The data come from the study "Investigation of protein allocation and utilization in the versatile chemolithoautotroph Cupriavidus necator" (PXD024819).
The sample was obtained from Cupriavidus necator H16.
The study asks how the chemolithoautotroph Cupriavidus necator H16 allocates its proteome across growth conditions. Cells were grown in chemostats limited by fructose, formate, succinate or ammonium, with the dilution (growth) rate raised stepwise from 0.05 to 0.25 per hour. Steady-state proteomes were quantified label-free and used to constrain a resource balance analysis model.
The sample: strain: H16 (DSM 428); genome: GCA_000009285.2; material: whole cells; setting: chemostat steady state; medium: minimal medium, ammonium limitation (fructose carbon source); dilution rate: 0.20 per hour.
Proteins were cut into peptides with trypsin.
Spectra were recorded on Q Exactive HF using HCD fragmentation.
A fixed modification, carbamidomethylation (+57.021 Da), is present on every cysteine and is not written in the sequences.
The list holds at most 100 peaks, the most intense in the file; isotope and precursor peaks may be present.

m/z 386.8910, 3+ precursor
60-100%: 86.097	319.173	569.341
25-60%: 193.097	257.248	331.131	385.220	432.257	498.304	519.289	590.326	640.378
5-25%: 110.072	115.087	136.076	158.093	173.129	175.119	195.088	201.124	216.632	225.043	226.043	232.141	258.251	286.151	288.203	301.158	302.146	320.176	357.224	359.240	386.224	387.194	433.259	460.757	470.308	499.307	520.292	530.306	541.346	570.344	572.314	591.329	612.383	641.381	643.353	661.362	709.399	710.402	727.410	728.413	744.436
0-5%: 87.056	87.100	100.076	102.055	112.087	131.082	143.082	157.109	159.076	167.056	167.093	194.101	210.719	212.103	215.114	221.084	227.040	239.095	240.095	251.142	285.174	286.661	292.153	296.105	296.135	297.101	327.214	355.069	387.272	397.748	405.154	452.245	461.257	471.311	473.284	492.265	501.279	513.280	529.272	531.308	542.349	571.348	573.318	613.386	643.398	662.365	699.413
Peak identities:
175.119: y1
232.141: y2
319.173: y3
432.257: y4
216.632: y4 2+
519.289: y5
590.326: y6
661.362: y7
286.151: b2
385.220: b3
498.304: b4
569.341: b5
285.174: b5 2+
640.378: b6
727.410: b7
157.109: y1-H2O
158.093: y1-NH3
215.114: y2-NH3
301.158: y3-H2O
302.146: y3-NH3
501.279: y5-H2O
251.142: y5-H2O 2+
572.314: y6-H2O
286.661: y6-H2O 2+
643.353: y7-H2O
709.399: b7-H2O
357.224: a3
470.308: a4
541.346: a5
612.383: a6
699.413: a7
115.087: internal-AA-CO
131.082: internal-AS-CO
143.082: internal-AA
159.076: internal-AS
173.129: internal-SI-CO
201.124: internal-SI
86.097: immonium L/I
102.055: immonium E
112.087: immonium R-NH3
87.100: immonium L/I 13C
320.176: y3 13C
386.224: b3 13C
433.259: y4 13C
471.311: a4 13C
499.307: b4 13C
520.292: y5 13C
542.349: a5 13C
570.344: b5 13C
571.348: b5 13C2
573.318: y6-H2O 13C
591.329: y6 13C
613.386: a6 13C
641.381: b6 13C
662.365: y7 13C
710.402: b7-H2O 13C
728.413: b7 13C
Proposed peptide: REVIAASISGR
ID confidence: very high
Next best: nothing close
PTMs: none | Molecular formula: C48H87N17O16 | Theoretical neutral mass: 1157.6517 Da | Error: -0.4 ppm
Probable second peptide in the scan: GYGHTLGNALR (3+), giving y2 288.203, y3 359.240, y4 473.284, y5 530.306, y7 744.436